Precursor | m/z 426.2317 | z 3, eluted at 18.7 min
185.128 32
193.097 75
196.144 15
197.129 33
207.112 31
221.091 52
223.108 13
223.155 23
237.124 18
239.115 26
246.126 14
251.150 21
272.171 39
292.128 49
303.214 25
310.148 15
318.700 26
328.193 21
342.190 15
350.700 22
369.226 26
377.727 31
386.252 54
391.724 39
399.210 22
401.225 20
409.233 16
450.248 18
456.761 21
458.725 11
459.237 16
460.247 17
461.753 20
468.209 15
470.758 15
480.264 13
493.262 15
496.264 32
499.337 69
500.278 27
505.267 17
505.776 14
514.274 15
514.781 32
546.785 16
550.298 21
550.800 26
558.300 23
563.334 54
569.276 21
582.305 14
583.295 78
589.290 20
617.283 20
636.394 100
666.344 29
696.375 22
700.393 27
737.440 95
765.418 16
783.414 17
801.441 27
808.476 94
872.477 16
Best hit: IAGYATHIM(ox)KR
Confidence in the match: confident
Modified residues: oxidation on M9
Formula: C56H93N17O15S
Mass error: -2.0 ppm
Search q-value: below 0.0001
Protein: Putative 40S ribosomal protein S17 (LMXM_28_2555, E9B078)
Protein positions: 50-60
Observed mass: 1275.673 Da
Residues whose order the peaks leave open: G3-Y4, K10-R11
Fragment annotation:
y(5)-CH4SO 636.394
y(6)-CH4SO 737.440
y(7)-CH4SO 808.476
y(4)-CH4SO 499.337
y(3)-CH4SO 386.252
y(4) 563.334
y(9)-CH4SO++ 514.781
b(2) 185.128
y(6) 801.441
y(5) 700.393
y(6)-CH4SO++ 369.226
y(5)-CH4SO++ 318.700
y(2) 303.214
y(5)++ 350.700
y(6)++ 401.225
y(3) 450.248
y(9)++ 546.785
y(7) 872.477
y(5)-NH3++ 342.190
y(10)++ 582.305
Apparently also in the isolation window: GSYANSLSSHPR [z=3] - y(2) 272.171, y(3) 409.233, y(4) 496.264, y(5) 583.295, y(6) 696.375, y(7) 783.414

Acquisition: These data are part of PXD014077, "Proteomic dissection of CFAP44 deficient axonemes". In terms of species, the sample is from Leishmania mexicana MHOM/GT/2001/U1103. Sample conditions: strain: MHOM/GT/2001/U1103 Cas9 T7; material: flagellar skeletons (axonemes) of promastigotes; genotype: parental (Cas9 T7); extract: detergent- and salt-insoluble flagellar skeleton fraction. Proteolysis was carried out with trypsin. Spectra from Q Exactive, fragmentation method HCD.